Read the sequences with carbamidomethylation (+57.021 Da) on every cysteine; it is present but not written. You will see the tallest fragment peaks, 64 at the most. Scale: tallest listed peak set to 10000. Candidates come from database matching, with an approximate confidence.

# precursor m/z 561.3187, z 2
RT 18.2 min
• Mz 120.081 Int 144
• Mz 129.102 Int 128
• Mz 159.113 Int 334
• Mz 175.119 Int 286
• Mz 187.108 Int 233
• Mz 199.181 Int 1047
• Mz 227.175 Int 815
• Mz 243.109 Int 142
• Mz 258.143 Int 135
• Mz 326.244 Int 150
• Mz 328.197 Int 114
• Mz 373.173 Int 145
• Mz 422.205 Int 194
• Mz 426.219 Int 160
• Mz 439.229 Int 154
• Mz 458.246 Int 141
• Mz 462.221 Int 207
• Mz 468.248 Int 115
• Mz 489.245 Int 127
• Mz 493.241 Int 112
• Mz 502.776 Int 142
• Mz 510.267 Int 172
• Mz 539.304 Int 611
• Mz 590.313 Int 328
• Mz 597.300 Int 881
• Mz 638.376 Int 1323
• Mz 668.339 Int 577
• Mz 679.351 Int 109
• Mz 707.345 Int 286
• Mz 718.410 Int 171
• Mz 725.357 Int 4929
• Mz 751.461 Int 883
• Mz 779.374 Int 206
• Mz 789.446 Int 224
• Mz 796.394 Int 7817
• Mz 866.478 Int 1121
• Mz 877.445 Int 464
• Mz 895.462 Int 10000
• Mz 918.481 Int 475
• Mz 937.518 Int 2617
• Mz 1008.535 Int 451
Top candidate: AIADIVINHR (0.90)
Chemical formula: C49H84N16O14 | Theoretical neutral mass: 1120.6353 Da | Mass error: -11.1 ppm | Share of listed intensity explained: 18% | Backbone bonds with an ion: 7 of 9 | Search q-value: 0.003 | Source protein: Alpha-amylase (PPAR00522_LOCUS11935, A0A7S0V5S9) | Measured neutral mass: 1120.623 Da | Stretches of unproven order: A1-I2, N8-H9
Interpreted peaks: {"175.12": "y1", "426.22": "y3", "539.30": "y4", "638.38": "y5", "751.46": "y6", "866.48": "y7", "937.52": "y8"}

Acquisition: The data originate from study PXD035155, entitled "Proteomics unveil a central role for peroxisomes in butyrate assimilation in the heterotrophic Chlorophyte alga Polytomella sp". The sample is from Polytomella sp. SAG 198.80. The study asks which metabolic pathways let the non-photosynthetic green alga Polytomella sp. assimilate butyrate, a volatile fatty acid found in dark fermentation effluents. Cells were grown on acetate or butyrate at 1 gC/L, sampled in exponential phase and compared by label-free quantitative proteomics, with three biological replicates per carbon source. Sample details: strain: SAG 198.80; material: cells; medium: HBP medium with butyrate (1 gC/L); time: exponential growth phase. Enzyme used for proteolysis: trypsin. Measured on Q Exactive HF.